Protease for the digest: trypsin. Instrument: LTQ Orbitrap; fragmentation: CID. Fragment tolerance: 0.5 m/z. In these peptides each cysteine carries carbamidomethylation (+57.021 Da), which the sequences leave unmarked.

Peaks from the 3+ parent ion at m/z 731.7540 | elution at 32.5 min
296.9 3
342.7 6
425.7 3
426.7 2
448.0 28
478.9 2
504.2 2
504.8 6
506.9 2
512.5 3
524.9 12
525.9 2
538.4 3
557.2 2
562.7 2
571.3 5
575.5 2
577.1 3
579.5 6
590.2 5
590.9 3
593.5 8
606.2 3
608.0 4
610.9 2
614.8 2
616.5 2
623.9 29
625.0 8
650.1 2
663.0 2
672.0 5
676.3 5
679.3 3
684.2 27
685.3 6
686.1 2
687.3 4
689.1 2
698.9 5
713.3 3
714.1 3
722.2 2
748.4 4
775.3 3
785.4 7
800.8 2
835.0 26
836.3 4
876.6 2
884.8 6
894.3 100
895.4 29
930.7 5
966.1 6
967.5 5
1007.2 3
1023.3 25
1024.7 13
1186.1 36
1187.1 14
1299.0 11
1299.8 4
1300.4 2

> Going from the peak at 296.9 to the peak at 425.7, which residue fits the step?
Observed difference: 128.8. Matching residue: glutamate (E). Residue mass: 129.0.

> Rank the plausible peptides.
1. (pyro)-QGQEVVVKDGYIPLPAKVAAK (99%)

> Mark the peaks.
296.9  b3
425.7  b4
448.0  y9++ or y13+++
504.2  y10++
506.9  b5-H2O
524.9  b5
525.9  b5 iso1
593.5  b11++
623.9  b6
625.0  b6 iso1
684.2  y7
685.3  y7 iso1
785.4  y15++
835.0  y16++
894.3  y9
895.4  y9 iso1
966.1  b9
1007.2  y10
1023.3  b10
1186.1  b11
1187.1  b11 iso1

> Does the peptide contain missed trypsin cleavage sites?
Missed cleavages: 2; C-terminal to K8 and K17.

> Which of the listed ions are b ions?
b3, b4, b5, b6, b9, b10 and b11.

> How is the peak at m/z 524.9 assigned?
Peak m/z 524.9 -> b5: the first 5 residues (QGQEV), charge 1+.